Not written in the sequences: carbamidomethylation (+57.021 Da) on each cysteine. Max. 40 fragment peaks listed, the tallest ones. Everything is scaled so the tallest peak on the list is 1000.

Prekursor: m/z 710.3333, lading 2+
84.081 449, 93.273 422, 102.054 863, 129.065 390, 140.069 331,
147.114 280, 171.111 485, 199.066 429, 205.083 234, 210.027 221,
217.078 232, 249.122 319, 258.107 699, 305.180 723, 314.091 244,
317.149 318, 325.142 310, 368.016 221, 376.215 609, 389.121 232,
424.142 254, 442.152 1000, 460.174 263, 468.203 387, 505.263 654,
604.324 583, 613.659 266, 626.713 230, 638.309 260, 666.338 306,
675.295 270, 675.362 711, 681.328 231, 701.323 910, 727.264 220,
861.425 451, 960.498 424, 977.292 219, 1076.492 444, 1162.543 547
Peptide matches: {"AGESDVDAAVEAASK": 0.99}
Modified residues: none | Elemental formula: C57H94N16O26 | Error: -0.3 ppm | Share of listed intensity explained: 60% | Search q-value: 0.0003 | Protein's organism: Haloferax mediterranei | Neutral mass: 1418.652 Da
Fragment assignments:
y1	147.114
y3	305.180
y4	376.215
y5	505.263
y6	604.324
y7	675.362
y9	861.425
y10	960.498
y12	1162.543
b2	129.065
b3	258.107
b5	460.174
b5-18	442.152
p-18^2+	701.323
internal AV	171.111
K-17 immonium	84.081
E immonium	102.054

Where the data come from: This one is from Haloferax mediterranei ATCC 33500. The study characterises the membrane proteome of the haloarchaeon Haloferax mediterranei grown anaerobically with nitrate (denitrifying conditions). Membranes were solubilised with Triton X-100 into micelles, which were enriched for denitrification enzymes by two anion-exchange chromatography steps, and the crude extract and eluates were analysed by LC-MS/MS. Recorded for this sample: strain: R-4 (ATCC 33500); material: membrane fraction (detergent micelles); genotype: wild type; treatment: anaerobic with 50 mM nitrate (denitrifying); time: 6 days anaerobic incubation; medium: 20% salt water with 0.5% yeast extract; extract: Triton X-100 solubilised membrane proteins; method: reversed-phase peptide LC, positive ESI QTOF, Auto MS/MS. The proteins had been digested by trypsin. Spectra were acquired by CID fragmentation.